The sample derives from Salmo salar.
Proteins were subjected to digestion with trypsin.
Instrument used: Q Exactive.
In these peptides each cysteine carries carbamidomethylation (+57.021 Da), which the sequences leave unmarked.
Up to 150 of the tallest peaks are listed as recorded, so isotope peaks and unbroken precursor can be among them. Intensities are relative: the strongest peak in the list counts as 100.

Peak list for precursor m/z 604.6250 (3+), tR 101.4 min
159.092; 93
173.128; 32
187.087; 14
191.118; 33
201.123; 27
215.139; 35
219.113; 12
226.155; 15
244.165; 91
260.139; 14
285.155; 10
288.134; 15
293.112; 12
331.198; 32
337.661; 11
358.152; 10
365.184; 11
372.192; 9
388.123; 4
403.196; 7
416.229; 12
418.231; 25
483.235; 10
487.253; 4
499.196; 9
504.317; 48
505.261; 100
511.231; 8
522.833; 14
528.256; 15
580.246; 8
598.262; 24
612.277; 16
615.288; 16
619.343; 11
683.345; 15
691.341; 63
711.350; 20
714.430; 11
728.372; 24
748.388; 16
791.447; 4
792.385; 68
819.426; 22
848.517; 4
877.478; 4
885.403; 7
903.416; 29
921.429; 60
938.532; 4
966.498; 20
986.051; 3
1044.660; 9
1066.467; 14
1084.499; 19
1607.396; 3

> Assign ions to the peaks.
159.092: W immonium, 173.128: a2+, 201.123: b2+, 226.155: y2-H2O+, 244.165: y2+, 260.139: TW-CO internal, 285.155: GNL internal, 288.134: TW internal, 293.112: YE internal, 331.198: y3+, 337.661: y6-NH3++, 358.152: WGN internal, 418.231: y4+, 483.235: b5-H2O+, 487.253: y5-H2O+, 505.261: y5+, 598.262: b6-NH3+, 615.288: b6+, 691.341: y6+, 711.350: b7-NH3+, 728.372: b7+, 792.385: y7+, 903.416: y8-H2O+, 921.429: y8+, 1084.499: y9+

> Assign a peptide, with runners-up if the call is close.
VTGWGNLYETWSSSPK (99%)